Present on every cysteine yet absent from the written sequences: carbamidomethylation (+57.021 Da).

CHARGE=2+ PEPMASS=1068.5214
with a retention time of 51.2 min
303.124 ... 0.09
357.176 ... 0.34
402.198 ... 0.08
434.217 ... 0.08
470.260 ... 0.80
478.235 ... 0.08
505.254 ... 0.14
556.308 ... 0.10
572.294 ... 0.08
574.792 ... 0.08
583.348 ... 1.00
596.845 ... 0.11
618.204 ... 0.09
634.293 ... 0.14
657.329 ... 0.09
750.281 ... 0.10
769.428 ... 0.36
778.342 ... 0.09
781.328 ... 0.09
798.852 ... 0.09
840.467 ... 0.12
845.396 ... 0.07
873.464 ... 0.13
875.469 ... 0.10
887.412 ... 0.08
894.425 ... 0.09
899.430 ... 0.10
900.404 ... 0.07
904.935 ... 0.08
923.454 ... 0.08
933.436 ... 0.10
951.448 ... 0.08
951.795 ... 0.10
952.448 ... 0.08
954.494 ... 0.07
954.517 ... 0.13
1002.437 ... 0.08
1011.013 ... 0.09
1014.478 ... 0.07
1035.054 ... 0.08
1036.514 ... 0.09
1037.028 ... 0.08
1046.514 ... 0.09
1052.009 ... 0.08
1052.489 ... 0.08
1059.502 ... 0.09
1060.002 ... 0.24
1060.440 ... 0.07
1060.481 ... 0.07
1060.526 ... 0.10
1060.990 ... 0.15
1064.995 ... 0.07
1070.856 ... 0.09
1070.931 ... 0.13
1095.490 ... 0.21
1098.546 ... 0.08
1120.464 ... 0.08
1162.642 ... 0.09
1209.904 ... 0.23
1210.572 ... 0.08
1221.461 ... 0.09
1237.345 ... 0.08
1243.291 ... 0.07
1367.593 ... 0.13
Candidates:
#1 NEILIWANSGSGIM[+15.9949]EACVR (confident, 99%)
Bonds covered: 14 of 18
Source protein: 2-aminoethylphosphonate--pyruvate transaminase (NEF87_002045, A0ABY6HQH5)
Position in protein: 62-80
Order not shown by the fragments: N1-I3, C17-R19
Explained peaks:
ion	m/z
b5	583.348
b4	470.260
b6	769.428
b3	357.176
prec-NH3++	1060.002
y10	1095.490
y4	505.254
y5	634.293
y13	1367.593
b7	840.467
y8-H2O	933.436
y6	781.328
prec-H2O++	1059.502
prec-CH4SO++	1036.514
y7	894.425
b10	1098.546
y3	434.217
y8 M+1	952.448
y8	951.448
b8	954.494

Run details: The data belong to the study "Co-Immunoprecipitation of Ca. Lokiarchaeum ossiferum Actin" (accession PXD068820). This sample is of Candidatus Lokiarchaeum ossiferum origin. The protein sample was treated with trypsin for digestion. Instrument | timsTOF HT.